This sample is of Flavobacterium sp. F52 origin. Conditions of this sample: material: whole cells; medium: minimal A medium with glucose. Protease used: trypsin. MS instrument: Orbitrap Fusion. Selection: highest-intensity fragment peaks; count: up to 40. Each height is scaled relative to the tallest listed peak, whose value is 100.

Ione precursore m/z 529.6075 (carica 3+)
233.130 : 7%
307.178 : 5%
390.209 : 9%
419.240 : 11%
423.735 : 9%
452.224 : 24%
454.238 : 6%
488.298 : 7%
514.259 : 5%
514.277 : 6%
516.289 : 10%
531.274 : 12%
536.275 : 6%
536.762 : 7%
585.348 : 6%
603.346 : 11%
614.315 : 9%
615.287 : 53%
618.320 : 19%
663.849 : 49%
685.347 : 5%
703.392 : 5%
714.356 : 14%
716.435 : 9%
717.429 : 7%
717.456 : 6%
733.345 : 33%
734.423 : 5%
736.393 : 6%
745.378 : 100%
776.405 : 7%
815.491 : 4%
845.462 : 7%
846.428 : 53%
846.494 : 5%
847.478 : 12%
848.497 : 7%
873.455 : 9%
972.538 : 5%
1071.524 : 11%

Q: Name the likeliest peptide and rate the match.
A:
#1 PYVRPPYVYGGYR - 99%

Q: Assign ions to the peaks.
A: 233.130 is a2 | 307.178 is b5++ | 419.240 is int YVR | 452.224 is y4 | 488.298 is a4 | 514.277 is int RPPY | 516.289 is b4 | 536.275 is y9++ | 614.315 is y10++ | 615.287 is y5 | 663.849 is y11++ | 714.356 is y6 | 745.378 is y12++ | 845.462 is a7 | 873.455 is b7 | 972.538 is b8 | 1071.524 is y9